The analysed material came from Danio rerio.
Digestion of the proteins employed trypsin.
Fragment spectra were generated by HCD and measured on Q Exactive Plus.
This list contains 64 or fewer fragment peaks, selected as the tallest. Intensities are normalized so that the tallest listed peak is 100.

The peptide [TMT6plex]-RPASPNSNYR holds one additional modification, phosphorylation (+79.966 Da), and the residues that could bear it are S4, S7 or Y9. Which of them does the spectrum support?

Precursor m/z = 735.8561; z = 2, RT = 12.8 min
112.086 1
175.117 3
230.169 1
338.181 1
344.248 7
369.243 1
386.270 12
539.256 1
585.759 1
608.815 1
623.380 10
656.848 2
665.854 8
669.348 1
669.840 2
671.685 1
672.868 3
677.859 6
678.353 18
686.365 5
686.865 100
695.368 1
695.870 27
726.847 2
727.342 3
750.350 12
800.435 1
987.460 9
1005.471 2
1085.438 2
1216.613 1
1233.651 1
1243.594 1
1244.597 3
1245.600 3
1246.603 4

The modified residue is S4: [TMT6plex]-RPAS[Phospho]PNSNYR. Compatible with y(4) at 539.256 and y(6) at 750.350: S4. Not compatible: S7. ion(s): y(2) at 338.181, y(4) at 539.256 and y(6) at 750.350 | fits: S4 | does not fit: Y9.

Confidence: 0.99
Peak labels: 686.865 precursor-H3PO4++, 750.350 y(6), 386.270 b(1), 623.380 b(4)-H3PO4, 987.460 y(9)-H3PO4, 175.117 y(1), 727.342 precursor-NH3++, 726.847 precursor-H2O++, 1085.438 y(9), 230.169 tag ion, 112.086 immonium R-NH3, 338.181 y(2), 539.256 y(4)